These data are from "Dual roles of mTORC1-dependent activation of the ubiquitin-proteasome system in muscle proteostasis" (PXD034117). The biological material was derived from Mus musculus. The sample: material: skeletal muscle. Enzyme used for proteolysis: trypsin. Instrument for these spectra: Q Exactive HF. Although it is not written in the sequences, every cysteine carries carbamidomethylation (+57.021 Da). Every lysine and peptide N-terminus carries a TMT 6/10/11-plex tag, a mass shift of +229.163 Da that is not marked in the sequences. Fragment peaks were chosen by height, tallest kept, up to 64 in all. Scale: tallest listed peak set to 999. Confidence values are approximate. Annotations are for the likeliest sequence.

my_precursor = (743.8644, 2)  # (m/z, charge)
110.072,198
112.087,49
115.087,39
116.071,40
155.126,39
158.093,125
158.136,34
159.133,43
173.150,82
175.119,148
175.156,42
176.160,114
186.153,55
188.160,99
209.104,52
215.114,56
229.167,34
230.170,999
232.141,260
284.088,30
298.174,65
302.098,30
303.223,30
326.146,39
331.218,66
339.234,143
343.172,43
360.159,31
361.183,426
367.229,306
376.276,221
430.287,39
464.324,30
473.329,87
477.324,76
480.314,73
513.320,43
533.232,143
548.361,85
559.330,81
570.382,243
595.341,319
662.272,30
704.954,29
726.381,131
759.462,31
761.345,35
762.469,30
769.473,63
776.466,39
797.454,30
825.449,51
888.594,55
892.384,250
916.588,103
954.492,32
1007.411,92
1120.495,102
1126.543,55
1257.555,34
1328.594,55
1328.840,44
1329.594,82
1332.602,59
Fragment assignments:
immonium H: 110.072
immonium R-NH3: 112.087
y1-NH3: 158.093
y1: 175.119
y2-NH3: 215.114
tag ion: 230.170
y2: 232.141
int EGD-H2O: 284.088
int EGD: 302.098
a1: 339.234
y3-H2O: 343.172
int IDM: 360.159
y3: 361.183
b1: 367.229
b2: 480.314
y5: 533.232
b3: 595.341
y6: 662.272
b4: 726.381
y7: 761.345
a5: 797.454
b5: 825.449
y8: 892.384
b6: 954.492
y9: 1007.411
y10: 1120.495
b8: 1126.543
Putative IDs:
#1 HIDMVEGDEGR (99%)
Modified residues: only the fixed ones; Chemical formula: C58[13C]4H100N17[15N]O22S; Monoisotopic mass: 1485.7085 Da; Intensity explained: 64%; Bond coverage: 9 of 10; Protein: Hexokinase-2 (Hk2, O08528); Protein positions: 244-254; Species: Mus musculus; Observed mass: 1485.714 Da; Residues the ladder does not order: G7-D8